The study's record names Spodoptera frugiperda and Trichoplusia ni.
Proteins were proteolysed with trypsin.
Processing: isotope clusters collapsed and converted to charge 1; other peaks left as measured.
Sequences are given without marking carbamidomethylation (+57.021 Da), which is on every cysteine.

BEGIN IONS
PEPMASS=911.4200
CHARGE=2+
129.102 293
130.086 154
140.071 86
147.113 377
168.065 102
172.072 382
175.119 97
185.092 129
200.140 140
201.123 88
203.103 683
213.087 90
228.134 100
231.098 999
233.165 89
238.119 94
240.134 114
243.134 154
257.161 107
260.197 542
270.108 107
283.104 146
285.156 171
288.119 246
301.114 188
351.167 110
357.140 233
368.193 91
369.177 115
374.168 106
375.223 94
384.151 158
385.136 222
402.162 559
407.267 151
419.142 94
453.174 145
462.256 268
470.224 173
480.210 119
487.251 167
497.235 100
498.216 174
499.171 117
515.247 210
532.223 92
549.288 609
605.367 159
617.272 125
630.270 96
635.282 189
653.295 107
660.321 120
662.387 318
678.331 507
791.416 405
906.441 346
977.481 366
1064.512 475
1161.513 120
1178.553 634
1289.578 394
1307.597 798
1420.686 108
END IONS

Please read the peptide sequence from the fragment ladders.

A precursor at m/z 911.4200 with charge 2+ means a neutral mass of 1820.825 Da.

y ions, from the C-terminus, starting at water plus a proton (19.018):
y1 147.113: +128.095 = K
y2 260.197: +113.084 = L/I
y3 375.223: +115.026 = D
y4 462.256: +87.033 = S
y5 549.288: +87.032 = S
y6 678.331: +129.043 = E
y7 791.416: +113.085 = L/I
y8 906.441: +115.025 = D
y9 977.481: +71.040 = A
y10 1064.512: +87.031 = S
y11 1178.553: +114.041 = N
y12 1307.597: +129.044 = E
y13 1420.686: +113.089 = L/I
Interval from the last y ion to the full peptide (MH+): 401.15 = an unread stretch

b series read N-terminus first; origin at a proton (1.007):
b2 231.098: +230.091 = tentatively E + T, or M + V, order unknown
b3 288.119: +57.021 = G
b4 402.162: +114.043 = N
b5 515.247: +113.085 = L/I

The steps fix [230.091]GNLENSADLESSDLK, where a mass stands for residues that they leave open. L stands for leucine or isoleucine, which have the same mass.

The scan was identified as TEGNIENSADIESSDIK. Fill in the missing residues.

The gap of 230.091 is TE, calculated 230.090.
Its calculated mass is 1820.828 Da, and the precursor gives 1820.825.

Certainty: 99%
Peaks accounted for:
m/z 129.10: y1-18
m/z 130.09: y1-17
m/z 147.11: y1
m/z 172.07: internal GN
m/z 200.14: internal NI-28
m/z 203.10: a2
m/z 213.09: b2-18
m/z 228.13: internal NI
m/z 231.10: b2
m/z 243.13: internal IE
m/z 260.20: y2
m/z 270.11: b3-18
m/z 283.10: internal EGN-18
m/z 285.16: internal GNI
m/z 288.12: b3
m/z 301.11: internal EGN
m/z 374.17: a4
m/z 375.22: y3
m/z 384.15: b4-18
m/z 385.14: b4-17
m/z 402.16: b4
m/z 419.14: internal ESSD
m/z 462.26: y4
m/z 487.25: a5
m/z 497.24: b5-18
m/z 498.22: b5-17
m/z 515.25: b5
m/z 549.29: y5
m/z 660.32: y6-18
m/z 678.33: y6
m/z 791.42: y7
m/z 906.44: y8
m/z 977.48: y9
m/z 1064.51: y10
m/z 1178.55: y11
m/z 1289.58: y12-18
m/z 1307.60: y12
m/z 1420.69: y13